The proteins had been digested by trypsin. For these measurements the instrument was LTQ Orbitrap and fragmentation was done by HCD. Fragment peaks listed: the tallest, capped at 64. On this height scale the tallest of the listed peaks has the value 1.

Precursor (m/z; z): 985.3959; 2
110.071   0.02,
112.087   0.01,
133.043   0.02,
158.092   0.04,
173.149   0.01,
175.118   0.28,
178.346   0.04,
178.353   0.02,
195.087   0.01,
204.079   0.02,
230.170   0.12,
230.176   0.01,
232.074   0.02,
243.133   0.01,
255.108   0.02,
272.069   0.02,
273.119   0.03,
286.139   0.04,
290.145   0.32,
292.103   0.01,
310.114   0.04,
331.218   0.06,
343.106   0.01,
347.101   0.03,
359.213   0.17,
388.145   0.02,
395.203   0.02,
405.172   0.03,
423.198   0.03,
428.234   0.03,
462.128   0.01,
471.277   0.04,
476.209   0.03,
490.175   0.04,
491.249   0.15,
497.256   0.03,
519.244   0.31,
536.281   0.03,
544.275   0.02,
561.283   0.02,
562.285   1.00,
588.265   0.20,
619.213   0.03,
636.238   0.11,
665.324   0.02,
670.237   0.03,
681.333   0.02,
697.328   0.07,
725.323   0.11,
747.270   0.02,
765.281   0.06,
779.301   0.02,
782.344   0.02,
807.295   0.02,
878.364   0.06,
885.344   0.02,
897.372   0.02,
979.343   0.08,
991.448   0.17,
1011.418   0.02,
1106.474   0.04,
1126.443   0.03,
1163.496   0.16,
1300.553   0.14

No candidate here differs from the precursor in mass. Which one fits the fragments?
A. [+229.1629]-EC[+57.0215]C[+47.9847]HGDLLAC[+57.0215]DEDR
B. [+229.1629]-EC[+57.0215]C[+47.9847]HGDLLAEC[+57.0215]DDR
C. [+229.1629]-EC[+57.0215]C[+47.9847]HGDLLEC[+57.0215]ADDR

The answer is C.

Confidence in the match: high
Labelled peaks: y1 at 175.118 | y2 at 290.145 | y3 at 405.172 | y4 at 476.209 | y5 at 636.238 | y6 at 765.281 | y7 at 878.364 | y8 at 991.448 | y9 at 1106.474 | y10 at 1163.496 | y11 at 1300.553 | b1 at 359.213 | b2 at 519.244 | b3 at 670.237 | b4 at 807.295 | b6 at 979.343 | y1-NH3 at 158.092 | y2-NH3 at 273.119 | y3-NH3 at 388.145 | y5-NH3 at 619.213 | y6-H2O at 747.270 | a1 at 331.218 | a2 at 491.249 | a4 at 779.301 | int HG at 195.087 | int C[+57.0215]A-CO at 204.079 | int C[+57.0215]A at 232.074 | int LE at 243.133 | int GDL at 286.139 | int HGD at 310.114 | int C[+57.0215]AD at 347.101 | int HGDL at 423.198 | int C[+57.0215]ADD at 462.128 | imm. H at 110.071 | imm. R-NH3 at 112.087 | imm. C(cam) at 133.043 | tag ion at 230.170